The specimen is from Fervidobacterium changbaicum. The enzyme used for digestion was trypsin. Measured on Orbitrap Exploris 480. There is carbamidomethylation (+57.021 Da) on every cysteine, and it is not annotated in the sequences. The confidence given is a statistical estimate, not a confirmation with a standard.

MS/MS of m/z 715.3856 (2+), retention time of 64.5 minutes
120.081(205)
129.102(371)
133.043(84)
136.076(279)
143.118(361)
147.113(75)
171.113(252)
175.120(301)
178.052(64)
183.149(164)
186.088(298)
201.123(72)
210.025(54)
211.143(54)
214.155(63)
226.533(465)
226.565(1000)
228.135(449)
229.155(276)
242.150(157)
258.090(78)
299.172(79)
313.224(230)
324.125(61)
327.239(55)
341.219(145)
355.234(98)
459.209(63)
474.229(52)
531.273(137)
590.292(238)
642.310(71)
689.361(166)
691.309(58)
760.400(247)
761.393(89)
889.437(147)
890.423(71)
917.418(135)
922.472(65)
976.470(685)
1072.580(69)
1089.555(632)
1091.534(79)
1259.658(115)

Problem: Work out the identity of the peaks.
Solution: 175.120 -> y(1)+ +R, 590.292 -> y(5)+, 689.361 -> y(6)+ +V, 760.400 -> y(7)+ +A, 889.437 -> y(8)+ +E, 976.470 -> y(9)+ +S, 1089.555 -> y(10)+ +L, 1259.658 -> y(12)+ +GI, 171.113 -> b(2)+ +VA, 228.135 -> b(3)+ +G, 341.219 -> b(4)+ +I, 143.118 -> a(2)+, 313.224 -> a(4)+, 201.123 -> int. LS, 242.150 -> int. AGI, 355.234 -> int. AGIL

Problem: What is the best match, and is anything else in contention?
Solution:
1. VAGILSEAVSVNDR (confidence 99%)

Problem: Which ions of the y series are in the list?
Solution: y1, y5, y6, y7, y8, y9, y10 and y12.

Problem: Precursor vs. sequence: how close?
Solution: The mass error is -0.4 ppm, as the calculated m/z is 715.3859.

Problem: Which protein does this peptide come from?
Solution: Biotin--[acetyl-CoA-carboxylase] ligase (CBS1_05735, A0ABX5QT43), residues 106 to 119.

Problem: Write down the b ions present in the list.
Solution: b2, b3 and b4.